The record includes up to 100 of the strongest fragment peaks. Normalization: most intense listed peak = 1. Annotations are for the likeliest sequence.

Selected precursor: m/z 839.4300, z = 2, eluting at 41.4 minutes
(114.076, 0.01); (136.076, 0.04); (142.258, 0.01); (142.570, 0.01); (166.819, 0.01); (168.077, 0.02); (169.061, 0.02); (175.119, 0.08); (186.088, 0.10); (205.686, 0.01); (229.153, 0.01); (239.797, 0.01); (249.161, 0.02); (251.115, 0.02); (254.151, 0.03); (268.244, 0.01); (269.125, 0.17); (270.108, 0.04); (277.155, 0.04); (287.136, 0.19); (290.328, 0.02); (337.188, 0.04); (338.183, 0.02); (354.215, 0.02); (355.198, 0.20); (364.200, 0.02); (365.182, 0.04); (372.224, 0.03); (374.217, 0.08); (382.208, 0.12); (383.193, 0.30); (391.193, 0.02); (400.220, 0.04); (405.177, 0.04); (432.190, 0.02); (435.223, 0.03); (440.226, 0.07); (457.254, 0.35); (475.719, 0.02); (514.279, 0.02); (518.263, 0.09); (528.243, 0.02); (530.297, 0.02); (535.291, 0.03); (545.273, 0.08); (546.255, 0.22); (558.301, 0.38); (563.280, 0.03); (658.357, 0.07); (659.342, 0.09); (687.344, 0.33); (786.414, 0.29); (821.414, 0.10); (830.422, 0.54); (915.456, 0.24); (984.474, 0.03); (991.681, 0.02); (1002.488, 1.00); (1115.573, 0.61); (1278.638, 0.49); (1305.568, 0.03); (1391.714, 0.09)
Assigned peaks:
mz,ion
175.119,y1+ +R
457.254,y4+ +PNA
558.301,y5+ +T
687.344,y6+ +E
786.414,y7+ +V
915.456,y8+ +E
1002.488,y9+ +S
1115.573,y10+ +L
1278.638,y11+ +Y
1391.714,y12+ +L
186.088,b2+ +QG
287.136,b3+ +T
400.220,b4+ +L
563.280,b5+ +Y
440.226,y4-NH3+
984.474,y9-H2O+
168.077,b2-H2O+
169.061,b2-NH3+
269.125,b3-H2O+
270.108,b3-NH3+
382.208,b4-H2O+
383.193,b4-NH3+
545.273,b5-H2O+
546.255,b5-NH3+
658.357,b6-H2O+
659.342,b6-NH3+
372.224,a4+
535.291,a5+
830.422,precursor-H2O++
249.161,internal-LY-CO
277.155,internal-LY
435.223,internal-GTLY
136.076,Imm-Y
Peptide: QGTLYLSEVETPNAR - firm, 99%
PTMs: none
Formula: C72H116N20O26
Calculated mass: 1676.8370 Da
Matched intensity: 86%
Source protein: Decapping and exoribonuclease protein (DXO, O77932)
Protein positions: 157-171
Protein's organism: Homo sapiens
Precursor neutral mass: 1676.845 Da
Order not fixed by the main ion series: Q1-G2, P12-A14

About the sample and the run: The sample originates from Homo sapiens. Note that fragmentation was by HCD.